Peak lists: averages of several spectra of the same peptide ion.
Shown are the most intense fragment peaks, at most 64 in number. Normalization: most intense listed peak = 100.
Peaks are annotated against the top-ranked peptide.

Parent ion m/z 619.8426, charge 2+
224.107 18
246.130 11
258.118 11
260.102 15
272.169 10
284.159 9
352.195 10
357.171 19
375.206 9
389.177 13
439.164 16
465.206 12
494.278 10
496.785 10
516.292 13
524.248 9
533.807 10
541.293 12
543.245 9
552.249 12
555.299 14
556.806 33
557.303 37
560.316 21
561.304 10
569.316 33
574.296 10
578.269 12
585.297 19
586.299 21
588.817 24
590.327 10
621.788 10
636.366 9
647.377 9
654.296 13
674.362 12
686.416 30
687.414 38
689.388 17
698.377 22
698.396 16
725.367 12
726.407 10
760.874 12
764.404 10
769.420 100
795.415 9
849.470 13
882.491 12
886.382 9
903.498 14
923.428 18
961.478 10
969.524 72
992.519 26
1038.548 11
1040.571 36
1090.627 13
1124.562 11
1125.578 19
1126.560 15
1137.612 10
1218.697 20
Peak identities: {"y5": 585.297, "y6": 698.396, "y7": 769.420, "y8": 882.491, "y9": 969.524, "y10": 1040.571, "y11": 1137.612, "y11++": 569.316, "b4": 357.171, "b6": 541.293, "y11-H2O++": 560.316, "b7-H2O": 636.366}
Call: TPASIALAYGFK
How sure: confident
Other possibilities: none found
PTMs: none
Elemental formula: C59H91N13O16
Theoretical neutral mass: 1237.6707 Da
Cleavages seen: 7 of 11

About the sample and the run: The sample analysed here came from Zea mays. Fragmentation method: CID.